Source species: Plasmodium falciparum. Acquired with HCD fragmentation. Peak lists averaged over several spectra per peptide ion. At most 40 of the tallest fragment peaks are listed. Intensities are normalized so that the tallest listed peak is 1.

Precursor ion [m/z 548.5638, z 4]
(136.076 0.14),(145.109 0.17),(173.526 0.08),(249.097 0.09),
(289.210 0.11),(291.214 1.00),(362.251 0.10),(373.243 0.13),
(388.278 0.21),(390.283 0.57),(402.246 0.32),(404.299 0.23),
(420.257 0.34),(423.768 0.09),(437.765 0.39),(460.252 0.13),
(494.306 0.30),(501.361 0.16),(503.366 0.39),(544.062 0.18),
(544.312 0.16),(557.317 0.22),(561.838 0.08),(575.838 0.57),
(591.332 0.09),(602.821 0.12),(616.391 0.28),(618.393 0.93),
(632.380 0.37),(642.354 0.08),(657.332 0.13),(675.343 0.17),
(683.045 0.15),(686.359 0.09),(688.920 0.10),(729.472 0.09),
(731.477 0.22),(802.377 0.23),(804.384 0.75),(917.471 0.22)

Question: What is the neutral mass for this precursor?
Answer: 2190.226 Da, which is the difference m/z − 1.00728 multiplied by 4.

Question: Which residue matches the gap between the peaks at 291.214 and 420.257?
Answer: The gap comes to 129.043. The residue that fits is glutamate (E), residue mass 129.043.

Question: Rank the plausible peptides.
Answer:
* (itraq4)-SIK(itraq4)QEIYLLEEHEK(itraq4): 99%

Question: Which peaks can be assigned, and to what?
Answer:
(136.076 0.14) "immonium Y",(145.109 0.17) "intact tag",(173.526 0.08) "?",(249.097 0.09) "?",
(289.210 0.11) "?",(291.214 1.00) "y1",(362.251 0.10) "?",(373.243 0.13) "b4²⁺",
(388.278 0.21) "?",(390.283 0.57) "?",(402.246 0.32) "y2-H2O",(404.299 0.23) "?",
(420.257 0.34) "y2",(423.768 0.09) "?",(437.765 0.39) "b5²⁺",(460.252 0.13) "?",
(494.306 0.30) "b6²⁺",(501.361 0.16) "?",(503.366 0.39) "?",(544.062 0.18) "parent-H2O⁴⁺",
(544.312 0.16) "parent-NH3⁴⁺",(557.317 0.22) "y3",(561.838 0.08) "?",(575.838 0.57) "b7²⁺",
(591.332 0.09) "b12³⁺",(602.821 0.12) "y8²⁺",(616.391 0.28) "?",(618.393 0.93) "?",
(632.380 0.37) "b8²⁺",(642.354 0.08) "?",(657.332 0.13) "?",(675.343 0.17) "?",
(683.045 0.15) "?",(686.359 0.09) "y4",(688.920 0.10) "b9²⁺",(729.472 0.09) "?",
(731.477 0.22) "?",(802.377 0.23) "?",(804.384 0.75) "?",(917.471 0.22) "?"